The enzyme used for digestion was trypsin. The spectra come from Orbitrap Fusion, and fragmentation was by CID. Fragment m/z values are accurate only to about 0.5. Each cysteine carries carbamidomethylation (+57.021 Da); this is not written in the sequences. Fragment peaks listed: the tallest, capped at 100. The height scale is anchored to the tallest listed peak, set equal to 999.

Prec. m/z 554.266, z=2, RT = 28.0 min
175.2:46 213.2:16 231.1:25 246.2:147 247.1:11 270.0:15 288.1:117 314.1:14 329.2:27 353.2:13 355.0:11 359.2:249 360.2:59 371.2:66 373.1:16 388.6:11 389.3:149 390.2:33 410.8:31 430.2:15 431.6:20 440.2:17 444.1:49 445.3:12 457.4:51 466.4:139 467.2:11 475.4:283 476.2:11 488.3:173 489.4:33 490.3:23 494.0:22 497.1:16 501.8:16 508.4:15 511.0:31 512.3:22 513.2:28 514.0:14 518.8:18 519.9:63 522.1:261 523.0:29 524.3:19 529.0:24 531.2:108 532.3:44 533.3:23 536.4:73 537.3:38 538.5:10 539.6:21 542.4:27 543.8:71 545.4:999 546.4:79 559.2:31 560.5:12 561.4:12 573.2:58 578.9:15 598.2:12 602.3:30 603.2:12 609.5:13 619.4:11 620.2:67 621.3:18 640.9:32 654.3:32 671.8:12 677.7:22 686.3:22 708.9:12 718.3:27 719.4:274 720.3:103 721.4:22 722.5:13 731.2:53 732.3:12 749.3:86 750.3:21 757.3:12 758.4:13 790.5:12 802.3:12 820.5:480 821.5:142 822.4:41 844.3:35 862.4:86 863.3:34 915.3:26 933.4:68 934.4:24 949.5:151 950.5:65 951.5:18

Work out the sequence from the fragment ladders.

The precursor's neutral mass is 1106.517 Da, given m/z 554.266 and charge 2+.

y series from the C-terminal end, starting value H2O + H+ (19.018):
y1 175.2: +156.2 = R
y2 246.2: +71.0 = A
y3 359.2: +113.0 = L/I
y4 488.3: +129.1 = E
y6 719.4: +231.1 = perhaps A + C(+57.02) (order unknown)
y7 820.5: +101.1 = T
y8 949.5: +129.0 = E
From the final y ion to the full peptide (MH+): 158.0 = perhaps A + S, or G + T (order unknown)

Reading the b ions from the N-terminus, with a proton (1.007) as the start:
b(n) 288.1: +287.1 = perhaps M + R, or T + W (order unknown)
b(n) 389.3: +101.2 = T
b(n) 620.2: +230.9 = perhaps A + C(+57.02) (order unknown)
b(n) 749.3: +129.1 = E
b(n) 862.4: +113.1 = L/I
b(n) 933.4: +71.0 = A
Whole peptide (MH+, less water) minus the last b ion: 156.1 = R

These singly charged ions give only part of the sequence: <gap 158.0>ET<gap 230.9>ELAR. Leu and Ile weigh the same, so both are written L.

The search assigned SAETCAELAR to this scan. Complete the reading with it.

SA weighs 158.069, for the gap of 158.0.
C[+57.0215]A weighs 231.068, for the gap of 230.9.
Its calculated mass is 1106.503 Da, and the precursor gives 1106.517.

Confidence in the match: 99%
Matched peaks:
175.2 → y1
246.2 → y2
288.1 → b3
359.2 → y3
371.2 → b4-18
389.3 → b4
390.2 → b4 13C
466.4 → y8-18^2
475.4 → y8^2
488.3 → y4
489.4 → y4 13C
531.2 → b5-18
532.3 → b5-18 13C
542.4 → y5-17
545.4 → p-18^2
602.3 → b6-18
603.2 → b6-18 13C
620.2 → b6
621.3 → b6 13C
719.4 → y6
720.3 → y6 13C
731.2 → b7-18
732.3 → b7-18 13C
749.3 → b7
750.3 → b7 13C
820.5 → y7
821.5 → y7 13C
844.3 → b8-18
862.4 → b8
863.3 → b8 13C
915.3 → b9-18
933.4 → b9
934.4 → b9 13C
949.5 → y8
950.5 → y8 13C